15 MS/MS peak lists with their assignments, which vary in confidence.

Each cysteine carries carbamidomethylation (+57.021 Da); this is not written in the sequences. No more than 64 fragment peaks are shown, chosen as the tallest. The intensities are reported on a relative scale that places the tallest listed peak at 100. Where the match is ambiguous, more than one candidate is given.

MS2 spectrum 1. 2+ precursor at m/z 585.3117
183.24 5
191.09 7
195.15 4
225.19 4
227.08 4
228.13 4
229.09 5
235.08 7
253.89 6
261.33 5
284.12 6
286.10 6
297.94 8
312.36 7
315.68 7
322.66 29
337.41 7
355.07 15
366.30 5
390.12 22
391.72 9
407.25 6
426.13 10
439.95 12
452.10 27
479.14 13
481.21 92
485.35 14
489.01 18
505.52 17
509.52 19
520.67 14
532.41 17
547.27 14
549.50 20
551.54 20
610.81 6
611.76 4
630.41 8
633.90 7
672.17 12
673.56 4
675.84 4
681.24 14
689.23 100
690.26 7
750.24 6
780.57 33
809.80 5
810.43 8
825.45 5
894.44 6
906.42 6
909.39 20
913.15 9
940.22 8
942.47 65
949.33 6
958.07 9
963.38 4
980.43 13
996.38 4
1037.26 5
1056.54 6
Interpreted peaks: 390.12 [y4], 489.01 [y5], 689.23 [y7], 942.47 [y10], 481.21 [b5], 681.24 [b7], 909.39 [b9], 980.43 [b10], 672.17 [y7-NH3], 963.38 [b10-NH3], 690.26 [y7 13C]
Suggested sequence: NIPGVTVVEANG 0.99

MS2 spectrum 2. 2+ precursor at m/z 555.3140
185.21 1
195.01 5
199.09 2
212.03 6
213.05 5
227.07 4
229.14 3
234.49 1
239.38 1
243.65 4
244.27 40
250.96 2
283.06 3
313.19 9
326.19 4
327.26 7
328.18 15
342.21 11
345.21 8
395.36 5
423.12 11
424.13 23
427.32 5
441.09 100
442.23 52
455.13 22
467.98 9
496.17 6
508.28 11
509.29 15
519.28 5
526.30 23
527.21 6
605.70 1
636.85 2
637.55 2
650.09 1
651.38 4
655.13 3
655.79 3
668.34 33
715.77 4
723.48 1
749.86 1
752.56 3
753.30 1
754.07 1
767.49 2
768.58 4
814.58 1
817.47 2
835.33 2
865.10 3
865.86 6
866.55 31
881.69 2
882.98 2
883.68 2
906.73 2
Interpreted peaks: 244.27 [y2], 345.21 [y3], 768.58 [y7], 342.21 [b3], 455.13 [b4], 668.34 [b6], 866.55 [b8], 327.26 [y3-H2O], 328.18 [y3-NH3], 424.13 [y4-H2O], 651.38 [b6-NH3], 199.09 [a2], 427.32 [a4], 526.30 [a5]
Suggested sequence: LIDIVNPTPQ 0.99

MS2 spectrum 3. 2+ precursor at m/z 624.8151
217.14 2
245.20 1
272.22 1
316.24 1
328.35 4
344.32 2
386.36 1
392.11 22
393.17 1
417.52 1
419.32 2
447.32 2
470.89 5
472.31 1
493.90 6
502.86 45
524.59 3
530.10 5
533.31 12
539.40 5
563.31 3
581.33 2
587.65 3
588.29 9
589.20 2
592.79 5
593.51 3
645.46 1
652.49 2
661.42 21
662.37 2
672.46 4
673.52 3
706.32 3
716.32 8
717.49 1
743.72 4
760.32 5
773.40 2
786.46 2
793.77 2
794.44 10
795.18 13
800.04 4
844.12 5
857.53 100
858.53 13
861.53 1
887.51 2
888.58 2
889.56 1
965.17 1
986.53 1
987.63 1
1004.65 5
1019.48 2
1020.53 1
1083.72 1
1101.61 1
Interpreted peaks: 533.31 [y4], 661.42 [y6], 760.32 [y7], 857.53 [y8], 1004.65 [y9], 502.86 [y9²⁺], 392.11 [b3], 588.29 [b5], 716.32 [b7], 419.32 [y3-NH3], 795.18 [b8-H2O], 217.14 [a2], 393.17 [b3 13C], 589.20 [b5 13C], 662.37 [y6 13C], 717.49 [b7 13C], 858.53 [y8 13C]
Suggested sequence: MIM[+15.9949]PVGAPNFR 0.99

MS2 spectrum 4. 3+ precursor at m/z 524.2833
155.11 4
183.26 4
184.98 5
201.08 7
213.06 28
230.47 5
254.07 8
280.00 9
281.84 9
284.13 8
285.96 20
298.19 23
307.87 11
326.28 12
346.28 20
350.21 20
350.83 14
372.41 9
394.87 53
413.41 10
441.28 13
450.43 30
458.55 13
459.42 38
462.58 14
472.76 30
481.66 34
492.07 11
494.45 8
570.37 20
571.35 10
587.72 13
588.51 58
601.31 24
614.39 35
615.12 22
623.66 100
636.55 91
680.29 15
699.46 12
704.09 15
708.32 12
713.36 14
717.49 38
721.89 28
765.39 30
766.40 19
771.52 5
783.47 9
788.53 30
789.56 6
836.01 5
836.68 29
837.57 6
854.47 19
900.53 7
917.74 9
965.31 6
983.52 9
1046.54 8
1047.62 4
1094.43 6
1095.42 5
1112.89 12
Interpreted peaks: 346.28 [y3], 459.42 [y4], 230.47 [y4²⁺], 588.51 [y5], 717.49 [y6], 788.53 [y7], 394.87 [y7²⁺], 1046.54 [y9], 623.66 [y11²⁺], 680.29 [y12²⁺], 708.32 [y13²⁺], 472.76 [y13³⁺], 213.06 [b2], 326.28 [b3], 783.47 [b7], 854.47 [b8], 983.52 [b9], 713.36 [b13²⁺], 570.37 [y5-H2O], 771.52 [y7-NH3], 900.53 [y8-NH3], 450.43 [y8-H2O²⁺], 614.39 [y11-H2O²⁺], 704.09 [b13-H2O²⁺], 298.19 [a3], 699.46 [y6-H2O or y13-H2O²⁺], 789.56 [y7 13C], 1047.62 [y9 13C]
Suggested sequence: [+26.0157]-EGIAKEEAEELKAK 0.90

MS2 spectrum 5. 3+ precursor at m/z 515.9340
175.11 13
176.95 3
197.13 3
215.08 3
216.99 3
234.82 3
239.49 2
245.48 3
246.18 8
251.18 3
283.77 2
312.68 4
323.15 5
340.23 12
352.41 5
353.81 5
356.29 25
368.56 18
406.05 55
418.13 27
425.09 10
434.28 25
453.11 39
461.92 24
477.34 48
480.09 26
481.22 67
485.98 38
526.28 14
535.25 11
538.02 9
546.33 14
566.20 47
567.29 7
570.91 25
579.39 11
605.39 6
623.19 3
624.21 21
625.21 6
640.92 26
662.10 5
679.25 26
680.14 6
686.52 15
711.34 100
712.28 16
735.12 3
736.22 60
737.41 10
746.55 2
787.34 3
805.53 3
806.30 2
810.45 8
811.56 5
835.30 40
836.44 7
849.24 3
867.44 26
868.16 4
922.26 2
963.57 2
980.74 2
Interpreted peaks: 175.11 [y1], 246.18 [y2], 406.05 [y3], 477.34 [y4], 624.21 [y5], 312.68 [y5²⁺], 711.34 [y6], 356.29 [y6²⁺], 867.44 [y8], 434.28 [y8²⁺], 197.13 [b2], 453.11 [b5], 566.20 [b6], 679.25 [b7], 340.23 [b7²⁺], 736.22 [b8], 368.56 [b8²⁺], 835.30 [b9], 418.13 [b9²⁺], 922.26 [b10], 461.92 [b10²⁺], 535.25 [b11²⁺], 570.91 [b12²⁺], 686.52 [b14²⁺], 849.24 [y8-H2O], 526.28 [b11-H2O²⁺], 425.09 [a5 or y8-H2O²⁺], 567.29 [b6 13C], 625.21 [y5 13C], 680.14 [b7 13C], 712.28 [y6 13C], 737.41 [b8 13C], 836.44 [b9 13C]
Suggested sequence: [+26.0157]-LGANAILGVSM[+15.9949]ACAR 0.85

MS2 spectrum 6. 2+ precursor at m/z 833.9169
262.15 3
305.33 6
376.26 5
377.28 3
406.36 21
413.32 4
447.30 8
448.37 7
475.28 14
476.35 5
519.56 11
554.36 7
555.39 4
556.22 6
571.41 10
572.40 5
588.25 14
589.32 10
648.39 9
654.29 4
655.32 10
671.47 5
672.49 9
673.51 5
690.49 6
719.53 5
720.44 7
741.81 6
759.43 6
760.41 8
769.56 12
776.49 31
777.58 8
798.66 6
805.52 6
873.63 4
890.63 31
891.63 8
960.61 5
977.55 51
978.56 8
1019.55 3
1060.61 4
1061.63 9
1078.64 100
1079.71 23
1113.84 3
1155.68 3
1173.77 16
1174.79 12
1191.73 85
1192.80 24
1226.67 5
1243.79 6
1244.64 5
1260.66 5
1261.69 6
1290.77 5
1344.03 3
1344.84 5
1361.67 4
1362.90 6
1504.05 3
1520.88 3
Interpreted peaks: 305.33 [y3], 406.36 [y4], 519.56 [y5], 648.39 [y6], 719.53 [y7], 776.49 [y8], 890.63 [y9], 977.55 [y10], 1078.64 [y11], 1191.73 [y12], 1290.77 [y13], 262.15 [b2], 690.49 [b6], 1019.55 [b10], 1261.69 [b12], 1362.90 [b13], 1520.88 [b15], 960.61 [y10-NH3], 1060.61 [y11-H2O], 1061.63 [y11-NH3], 1173.77 [y12-H2O], 571.41 [b5-H2O], 672.49 [b6-H2O], 760.41 [b7-NH3], 1243.79 [b12-H2O], 1344.84 [b13-H2O], 978.56 [y10 13C], 1079.71 [y11 13C], 1174.79 [y12-H2O 13C], 1192.80 [y12 13C]
Suggested sequence: FNN[+0.9840]VLTSNGAEITGTK 0.65; alternatively FN[+0.9840]NVLTSNGAEITGTK 0.30
The site of the modification is ambiguous.

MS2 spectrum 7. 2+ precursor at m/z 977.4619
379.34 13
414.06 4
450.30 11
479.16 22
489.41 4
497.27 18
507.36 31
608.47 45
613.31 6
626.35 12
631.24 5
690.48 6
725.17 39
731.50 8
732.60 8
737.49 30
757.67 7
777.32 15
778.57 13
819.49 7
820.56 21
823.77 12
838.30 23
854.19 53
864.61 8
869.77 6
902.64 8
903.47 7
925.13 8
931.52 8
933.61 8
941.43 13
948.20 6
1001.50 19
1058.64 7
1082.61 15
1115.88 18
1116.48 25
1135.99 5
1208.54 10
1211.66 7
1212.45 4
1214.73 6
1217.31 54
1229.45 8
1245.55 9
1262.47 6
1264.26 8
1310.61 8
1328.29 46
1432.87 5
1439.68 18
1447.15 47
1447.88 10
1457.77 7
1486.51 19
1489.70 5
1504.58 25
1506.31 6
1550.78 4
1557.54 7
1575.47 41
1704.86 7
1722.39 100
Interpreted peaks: 379.34 [y3], 450.30 [y4], 507.36 [y5], 608.47 [y6], 737.49 [y7], 838.30 [y8], 1001.50 [y9], 1229.45 [y11], 1328.29 [y12], 1457.77 [y13], 497.27 [b5], 626.35 [b6], 725.17 [b7], 854.19 [b8], 1116.48 [b10], 1217.31 [b11], 1504.58 [b14], 1575.47 [b15], 1211.66 [y11-H2O], 1310.61 [y12-H2O], 1439.68 [y13-H2O], 479.16 [b5-H2O], 1486.51 [b14-H2O], 1557.54 [b15-H2O], 1704.86 [b16-H2O]
Suggested sequence: [+27.9949]-GNPTVEVEVYTETGAFGR 0.90

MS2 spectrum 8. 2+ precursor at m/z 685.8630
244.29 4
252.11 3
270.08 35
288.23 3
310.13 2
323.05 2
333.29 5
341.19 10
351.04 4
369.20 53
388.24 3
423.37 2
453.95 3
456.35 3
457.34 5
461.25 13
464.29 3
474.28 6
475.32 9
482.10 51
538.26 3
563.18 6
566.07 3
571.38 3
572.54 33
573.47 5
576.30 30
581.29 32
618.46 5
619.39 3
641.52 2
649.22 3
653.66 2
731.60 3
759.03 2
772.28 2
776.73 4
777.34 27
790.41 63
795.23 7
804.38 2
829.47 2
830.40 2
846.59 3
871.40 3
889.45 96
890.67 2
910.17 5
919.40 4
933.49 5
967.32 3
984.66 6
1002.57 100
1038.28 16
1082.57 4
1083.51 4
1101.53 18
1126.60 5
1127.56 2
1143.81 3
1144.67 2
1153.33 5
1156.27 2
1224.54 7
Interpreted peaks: 333.29 [y3], 461.25 [y5], 576.30 [y6], 790.41 [y8], 889.45 [y9], 1002.57 [y10], 1101.53 [y11], 270.08 [b2], 369.20 [b3], 482.10 [b4], 581.29 [b5], 1224.54 [b12], 772.28 [y8-H2O], 871.40 [y9-H2O], 252.11 [b2-H2O], 351.04 [b3-H2O], 464.29 [b4-H2O], 777.34 [b7-H2O], 341.19 [a3]
Suggested sequence: [+26.0157]-DQVIVTIDGADAK 0.80

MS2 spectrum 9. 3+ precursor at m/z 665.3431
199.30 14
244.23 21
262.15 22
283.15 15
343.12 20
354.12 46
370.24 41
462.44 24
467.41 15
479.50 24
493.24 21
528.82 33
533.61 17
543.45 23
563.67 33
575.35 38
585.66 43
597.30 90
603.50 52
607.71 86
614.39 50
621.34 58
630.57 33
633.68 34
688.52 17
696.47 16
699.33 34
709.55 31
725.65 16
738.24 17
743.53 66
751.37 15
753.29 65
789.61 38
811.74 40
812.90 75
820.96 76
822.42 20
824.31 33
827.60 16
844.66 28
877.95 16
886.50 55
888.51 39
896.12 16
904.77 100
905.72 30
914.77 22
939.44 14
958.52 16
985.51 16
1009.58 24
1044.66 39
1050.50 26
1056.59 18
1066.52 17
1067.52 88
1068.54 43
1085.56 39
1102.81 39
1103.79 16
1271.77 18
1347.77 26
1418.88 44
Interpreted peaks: 370.24 [y3], 597.30 [y5], 696.47 [y6], 753.29 [y7], 824.31 [y8], 1009.58 [y10], 1347.77 [y14], 283.15 [b3], 354.12 [b4], 985.51 [b11], 493.24 [b11²⁺], 585.66 [b13²⁺], 621.34 [b14²⁺], 699.33 [b16²⁺], 812.90 [b18²⁺], 886.50 [b19²⁺], 914.77 [b20²⁺]
Suggested sequence: ANPAPPVGPALGQAGVNIM[+15.9949]GF 0.90

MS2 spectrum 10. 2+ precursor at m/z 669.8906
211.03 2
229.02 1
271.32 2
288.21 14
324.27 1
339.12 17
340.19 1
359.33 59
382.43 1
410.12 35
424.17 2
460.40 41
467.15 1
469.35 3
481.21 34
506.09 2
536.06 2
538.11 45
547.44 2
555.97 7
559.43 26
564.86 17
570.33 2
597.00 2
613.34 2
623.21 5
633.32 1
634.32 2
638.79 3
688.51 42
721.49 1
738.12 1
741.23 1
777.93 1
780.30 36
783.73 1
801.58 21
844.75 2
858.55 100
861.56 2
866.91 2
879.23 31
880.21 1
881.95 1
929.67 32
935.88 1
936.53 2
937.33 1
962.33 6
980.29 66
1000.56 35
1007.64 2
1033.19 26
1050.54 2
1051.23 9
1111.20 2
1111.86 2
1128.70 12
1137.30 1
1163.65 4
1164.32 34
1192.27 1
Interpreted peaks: 288.21 [y2], 359.33 [y3], 460.40 [y4], 559.43 [y5], 688.51 [y6], 801.58 [y7], 858.55 [y8], 929.67 [y9], 1000.56 [y10], 1128.70 [y11], 564.86 [y11²⁺], 211.03 [b2], 339.12 [b3], 410.12 [b4], 481.21 [b5], 538.11 [b6], 780.30 [b8], 879.23 [b9], 980.29 [b10], 555.97 [y11-H2O²⁺], 962.33 [b10-H2O], 623.21 [a7], 880.21 [b9 13C]
Suggested sequence: [+26.0157]-ALQAAGLEVTAIR 0.90

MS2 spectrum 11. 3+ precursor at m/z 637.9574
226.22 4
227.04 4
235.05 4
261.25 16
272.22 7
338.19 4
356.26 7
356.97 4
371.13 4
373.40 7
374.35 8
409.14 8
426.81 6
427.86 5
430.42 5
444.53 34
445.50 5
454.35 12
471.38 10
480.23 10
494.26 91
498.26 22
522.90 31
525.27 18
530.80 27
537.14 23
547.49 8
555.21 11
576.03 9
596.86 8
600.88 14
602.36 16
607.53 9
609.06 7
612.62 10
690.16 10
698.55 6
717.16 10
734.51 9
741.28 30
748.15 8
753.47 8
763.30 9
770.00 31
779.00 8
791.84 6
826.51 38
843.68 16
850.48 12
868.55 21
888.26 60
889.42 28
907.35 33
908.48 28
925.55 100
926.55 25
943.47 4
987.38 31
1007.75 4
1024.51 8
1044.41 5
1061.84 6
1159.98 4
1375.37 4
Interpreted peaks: 261.25 [y2], 374.35 [y3], 753.47 [y6], 868.55 [y7], 925.55 [y8], 1024.51 [y9], 779.00 [y15²⁺], 843.68 [y16²⁺], 227.04 [b2], 498.26 [b5], 555.21 [b6], 741.28 [b8], 888.26 [b9], 444.53 [b9²⁺], 987.38 [b10], 494.26 [b10²⁺], 1044.41 [b11], 522.90 [b11²⁺], 1375.37 [b14], 770.00 [b15²⁺], 826.51 [b16²⁺], 850.48 [y7-H2O], 907.35 [y8-H2O], 734.51 [y14-H2O²⁺], 338.19 [b3-H2O], 409.14 [b4-H2O], 480.23 [b5-H2O], 537.14 [y4 or b6-H2O], 889.42 [b9 13C], 926.55 [y8 13C]
Suggested sequence: [+26.0157]-EAEAAGADFVGDTDYINK 0.85

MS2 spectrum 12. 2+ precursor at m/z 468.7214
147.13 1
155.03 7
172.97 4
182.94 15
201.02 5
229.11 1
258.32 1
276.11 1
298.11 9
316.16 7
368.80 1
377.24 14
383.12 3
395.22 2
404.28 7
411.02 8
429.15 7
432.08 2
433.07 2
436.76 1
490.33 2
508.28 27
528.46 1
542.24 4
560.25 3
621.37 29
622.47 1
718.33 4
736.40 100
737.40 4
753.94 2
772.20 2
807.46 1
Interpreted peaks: 147.13 [y1], 377.24 [y3], 508.28 [y4], 621.37 [y5], 736.40 [y6], 404.28 [y7²⁺], 201.02 [b2], 316.16 [b3], 429.15 [b4], 560.25 [b5], 718.33 [y6-H2O], 298.11 [b3-H2O], 542.24 [b5-H2O], 622.47 [y5 13C], 737.40 [y6 13C]
Suggested sequence: [+42.0106]-SADLMTEK 0.70

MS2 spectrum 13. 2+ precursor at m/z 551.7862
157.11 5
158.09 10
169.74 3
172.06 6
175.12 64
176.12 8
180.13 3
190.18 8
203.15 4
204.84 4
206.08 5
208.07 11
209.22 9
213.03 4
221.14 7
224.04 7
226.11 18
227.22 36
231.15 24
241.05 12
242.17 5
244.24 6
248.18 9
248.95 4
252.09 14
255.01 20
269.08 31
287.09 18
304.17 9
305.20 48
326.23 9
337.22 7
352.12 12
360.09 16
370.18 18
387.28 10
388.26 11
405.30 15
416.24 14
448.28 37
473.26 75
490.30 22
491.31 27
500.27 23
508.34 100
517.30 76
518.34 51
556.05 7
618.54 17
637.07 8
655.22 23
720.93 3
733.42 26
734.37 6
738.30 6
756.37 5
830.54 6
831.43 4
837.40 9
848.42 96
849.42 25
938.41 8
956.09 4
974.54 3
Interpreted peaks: 248.18 [y2], 448.28 [y4], 733.42 [y7], 848.42 [y8], 255.01 [b2], 370.18 [b3], 655.22 [b6], 756.37 [b7], 231.15 [y2-NH3], 830.54 [y8-H2O], 352.12 [b3-H2O], 738.30 [b7-H2O], 837.40 [b8-H2O], 938.41 [b9-H2O], 227.22 [a2], 734.37 [y7 13C], 849.42 [y8 13C]
Suggested sequence: [+26.0157]-DLDDAVTVTK 0.55

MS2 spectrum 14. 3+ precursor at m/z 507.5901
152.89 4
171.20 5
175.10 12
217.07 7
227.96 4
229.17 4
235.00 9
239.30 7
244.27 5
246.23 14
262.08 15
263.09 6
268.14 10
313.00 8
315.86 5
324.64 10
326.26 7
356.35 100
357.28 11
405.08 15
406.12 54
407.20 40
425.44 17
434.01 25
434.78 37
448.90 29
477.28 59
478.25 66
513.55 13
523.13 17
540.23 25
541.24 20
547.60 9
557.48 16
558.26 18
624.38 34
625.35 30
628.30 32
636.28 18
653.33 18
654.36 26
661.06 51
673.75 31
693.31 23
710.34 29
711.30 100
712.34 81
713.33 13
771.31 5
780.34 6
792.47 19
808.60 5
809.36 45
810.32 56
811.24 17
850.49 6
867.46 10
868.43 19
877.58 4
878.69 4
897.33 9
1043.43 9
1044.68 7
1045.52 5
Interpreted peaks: none
Suggested sequence: unknown

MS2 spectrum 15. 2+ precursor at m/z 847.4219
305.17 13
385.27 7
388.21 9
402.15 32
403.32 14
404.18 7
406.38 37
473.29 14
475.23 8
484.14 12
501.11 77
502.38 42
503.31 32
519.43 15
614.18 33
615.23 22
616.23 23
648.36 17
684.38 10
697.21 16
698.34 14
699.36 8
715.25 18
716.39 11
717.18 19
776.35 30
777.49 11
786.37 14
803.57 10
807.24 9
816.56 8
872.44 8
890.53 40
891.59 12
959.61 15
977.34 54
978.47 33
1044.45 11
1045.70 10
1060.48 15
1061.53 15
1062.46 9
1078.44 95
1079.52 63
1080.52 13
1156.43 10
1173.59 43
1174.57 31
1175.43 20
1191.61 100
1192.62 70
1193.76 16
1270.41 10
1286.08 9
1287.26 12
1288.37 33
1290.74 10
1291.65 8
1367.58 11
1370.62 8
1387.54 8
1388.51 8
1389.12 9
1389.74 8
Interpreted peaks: 305.17 [y3], 406.38 [y4], 519.43 [y5], 648.36 [y6], 890.53 [y9], 977.34 [y10], 1078.44 [y11], 1191.61 [y12], 1290.74 [y13], 616.23 [b5], 717.18 [b6], 1288.37 [b12], 1389.74 [b13], 388.21 [y4-H2O], 872.44 [y9-H2O], 1060.48 [y11-H2O], 786.37 [b7-H2O], 1270.41 [b12-H2O], 475.23 [a4], 776.35 [y8 or a7], 891.59 [y9 13C], 978.47 [y10 13C], 1079.52 [y11 13C], 1192.62 [y12 13C], 1291.65 [y13 13C]
Suggested sequence: [+27.9949]-FNNVLTSNGAEITGTK 0.85

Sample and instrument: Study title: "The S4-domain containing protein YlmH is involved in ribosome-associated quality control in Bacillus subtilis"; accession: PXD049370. The origin of the sample is Bacillus subtilis subsp. subtilis str. 168. The protein sample was treated with trypsin for digestion. MS instrument: Q Exactive Plus. Low-resolution MS/MS; allow 0.5 m/z on fragment masses.